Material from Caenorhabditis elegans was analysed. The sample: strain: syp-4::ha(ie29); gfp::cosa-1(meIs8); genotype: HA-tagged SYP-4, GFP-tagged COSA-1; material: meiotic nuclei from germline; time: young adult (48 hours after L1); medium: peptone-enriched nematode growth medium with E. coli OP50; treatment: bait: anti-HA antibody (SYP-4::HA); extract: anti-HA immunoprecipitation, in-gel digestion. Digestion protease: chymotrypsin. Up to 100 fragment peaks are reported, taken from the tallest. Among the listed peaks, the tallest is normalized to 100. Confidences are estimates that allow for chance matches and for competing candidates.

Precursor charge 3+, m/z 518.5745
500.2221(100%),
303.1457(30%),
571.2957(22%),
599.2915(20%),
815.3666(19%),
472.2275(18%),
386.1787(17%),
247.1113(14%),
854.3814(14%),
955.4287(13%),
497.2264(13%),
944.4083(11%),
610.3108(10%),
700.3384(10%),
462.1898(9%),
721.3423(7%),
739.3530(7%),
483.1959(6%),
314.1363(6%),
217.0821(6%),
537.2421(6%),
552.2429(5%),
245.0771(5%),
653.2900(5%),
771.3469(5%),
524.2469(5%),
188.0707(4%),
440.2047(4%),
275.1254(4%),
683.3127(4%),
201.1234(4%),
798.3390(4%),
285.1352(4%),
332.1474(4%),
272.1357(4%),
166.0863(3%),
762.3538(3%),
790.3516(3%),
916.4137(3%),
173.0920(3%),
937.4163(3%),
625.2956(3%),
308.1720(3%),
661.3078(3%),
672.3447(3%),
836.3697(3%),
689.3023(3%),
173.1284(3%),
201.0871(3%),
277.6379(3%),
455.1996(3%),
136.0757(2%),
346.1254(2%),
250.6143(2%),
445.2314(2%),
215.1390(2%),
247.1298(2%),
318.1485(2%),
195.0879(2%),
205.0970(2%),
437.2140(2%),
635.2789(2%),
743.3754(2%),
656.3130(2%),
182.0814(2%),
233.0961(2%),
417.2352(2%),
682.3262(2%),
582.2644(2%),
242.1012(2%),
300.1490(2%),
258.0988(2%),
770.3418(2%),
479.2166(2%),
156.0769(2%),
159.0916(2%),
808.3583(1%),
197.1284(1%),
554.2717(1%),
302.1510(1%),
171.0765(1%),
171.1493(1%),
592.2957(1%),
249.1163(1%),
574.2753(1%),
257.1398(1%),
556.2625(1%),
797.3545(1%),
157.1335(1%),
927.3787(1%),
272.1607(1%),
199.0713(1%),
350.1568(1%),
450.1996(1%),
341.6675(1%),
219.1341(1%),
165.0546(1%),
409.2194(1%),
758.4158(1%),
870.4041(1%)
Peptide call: RDNNVTDEIGHHF
Est. probability: 99%
Other candidates: none
Calculated monoisotopic mass: 1552.7019 Da
Explained intensity: 75%
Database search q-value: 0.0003
Neutral mass: 1552.702 Da
Stretches of unproven order: R1-D2
Explained peaks: 166.0863 is y1, 173.1284 is internal VT-CO, 195.0879 is internal GH, 199.0713 is internal TD-H2O, 201.1234 is internal VT, 217.0821 is internal TD, 242.1012 is b4-NH3 2+, 245.0771 is internal DE, 247.1298 is internal HH-CO, 249.1163 is y4 2+, 250.6143 is b4 2+, 272.1357 is b2, 275.1254 is internal HH, 285.1352 is y2-H2O, 300.1490 is b5 2+, 303.1457 is y2, 308.1720 is internal IGH, 332.1474 is internal GHH, 341.6675 is b6-H2O 2+, 346.1254 is internal TDE, 386.1787 is b3, 437.2140 is internal EIGH, 440.2047 is y3, 445.2314 is internal IGHH, 472.2275 is a4, 479.2166 is y4-H2O, 483.1959 is b4-NH3, 497.2264 is y4, 500.2221 is b4, 571.2957 is a5, 582.2644 is b5-NH3, 599.2915 is b5, 610.3108 is y5, 672.3447 is a6, 682.3262 is b6-H2O, 683.3127 is b6-NH3, 700.3384 is b6, 721.3423 is y6-H2O, 739.3530 is y6, 797.3545 is b7-H2O, 798.3390 is b7-NH3, 815.3666 is b7, 836.3697 is y7-H2O, 854.3814 is y7, 916.4137 is a8, 927.3787 is b8-NH3, 937.4163 is y8-H2O, 944.4083 is b8, 955.4287 is y8